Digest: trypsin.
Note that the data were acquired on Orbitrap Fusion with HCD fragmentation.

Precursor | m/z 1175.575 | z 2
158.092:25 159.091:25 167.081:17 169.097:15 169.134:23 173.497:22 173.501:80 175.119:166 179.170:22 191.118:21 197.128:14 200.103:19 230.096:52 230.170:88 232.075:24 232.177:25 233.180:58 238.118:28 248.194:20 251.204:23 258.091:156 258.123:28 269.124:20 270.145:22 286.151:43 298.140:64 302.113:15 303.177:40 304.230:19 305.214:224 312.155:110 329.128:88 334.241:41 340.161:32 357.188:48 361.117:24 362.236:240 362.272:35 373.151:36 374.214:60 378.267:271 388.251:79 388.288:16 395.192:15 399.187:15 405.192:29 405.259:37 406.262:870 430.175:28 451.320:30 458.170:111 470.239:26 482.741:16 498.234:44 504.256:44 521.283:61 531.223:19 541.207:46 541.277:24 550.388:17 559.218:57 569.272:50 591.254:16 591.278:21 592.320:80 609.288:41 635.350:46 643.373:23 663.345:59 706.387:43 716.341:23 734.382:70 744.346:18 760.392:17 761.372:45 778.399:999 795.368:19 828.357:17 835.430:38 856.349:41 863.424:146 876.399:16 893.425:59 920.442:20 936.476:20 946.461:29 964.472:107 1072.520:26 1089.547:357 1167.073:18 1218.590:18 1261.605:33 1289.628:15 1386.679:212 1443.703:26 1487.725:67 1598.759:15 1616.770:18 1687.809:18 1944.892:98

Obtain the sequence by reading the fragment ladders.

Neutral mass 2349.135 Da (precursor m/z 1175.575, 2+).

We read the y series from the C-terminus, starting from water plus a proton (19.018):
y1 175.119: +156.101 = R
y2 303.177: +128.058 = Q
y3 374.214: +71.037 = A
y4 521.283: +147.069 = F
y5 592.320: +71.037 = A
y6 778.399: +186.079 = W
y7 893.425: +115.026 = D
y9 1089.547: +196.122 = a gap that could be P + V
y10 1218.590: +129.043 = E
y11 1289.628: +71.038 = A
y12 1386.679: +97.051 = P
y13 1487.725: +101.046 = T
y14 1616.770: +129.045 = E
y15 1687.809: +71.039 = A
y17 1944.892: +257.083 = a gap that could be C(+57.02) + P, or E + Q
Last y ion to MH+: 405.25 = T with the terminal +304.21

Start at 1.007 (a proton) and follow the b series from the N-terminus:
b1 406.262: +405.255 = T with the terminal +304.21
b3 663.345: +257.083 = a gap that could be C(+57.02) + P, or E + Q
b4 734.382: +71.037 = A
b5 863.424: +129.042 = E
b6 964.472: +101.048 = T
b ion 1261.605: +297.133 = a gap (residues unknown)

Putting the steps together: [TMTpro]-T[gap 257.083]AETPAE[gap 196.122]DWAFAQR. This is not a full sequence.

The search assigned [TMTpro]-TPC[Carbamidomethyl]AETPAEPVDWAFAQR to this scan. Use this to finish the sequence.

PC[Carbamidomethyl] accounts for the 257.083 gap (calc. 257.083).
PV accounts for the 196.122 gap (calc. 196.121).
Its calculated mass is 2349.138 Da, and the precursor gives 2349.135.

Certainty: 0.99
Explained peaks: y1-NH3 at 158.092, immonium W at 159.091, PA internal at 169.097, PV-CO internal at 169.134, y1 at 175.119, PV internal at 197.128, AQ internal at 200.103, PC[Carbamidomethyl]-CO internal at 230.096, C[Carbamidomethyl]A internal at 232.075, PC[Carbamidomethyl] internal at 258.091, WA internal at 258.123, TPA internal at 270.145, y2-NH3 at 286.151, PAE internal at 298.140, DW internal at 302.113, y2 at 303.177, tag ion at 305.214, PVD internal at 312.155, PC[Carbamidomethyl]A internal at 329.128, y3-NH3 at 357.188, C[Carbamidomethyl]AE internal at 361.117, DWA internal at 373.151, y3 at 374.214, a1 at 378.267, PAEP internal at 395.192, AETP internal at 399.187, WAF internal at 405.192, b1 at 406.262, PC[Carbamidomethyl]AE internal at 458.170, PVDW internal at 498.234, y4-NH3 at 504.256, y4 at 521.283, PC[Carbamidomethyl]AET internal at 559.218, PVDWA internal at 569.272, y5 at 592.320, PAEPVD internal at 609.288, a3 at 635.350, b3 at 663.345, a4 at 706.387, PVDWAF internal at 716.341, b4 at 734.382, y6-NH3 at 761.372, y6 at 778.399, a5 at 835.430, b5 at 863.424, y7-NH3 at 876.399, y7 at 893.425, a6 at 936.476, b6-H2O at 946.461, b6 at 964.472, y9-NH3 at 1072.520, y9 at 1089.547, parent-NH3++ at 1167.073, y10 at 1218.590, b9 at 1261.605, y11 at 1289.628, y12 at 1386.679, y13 at 1487.725, y14-H2O at 1598.759, y14 at 1616.770, y15 at 1687.809, y17 at 1944.892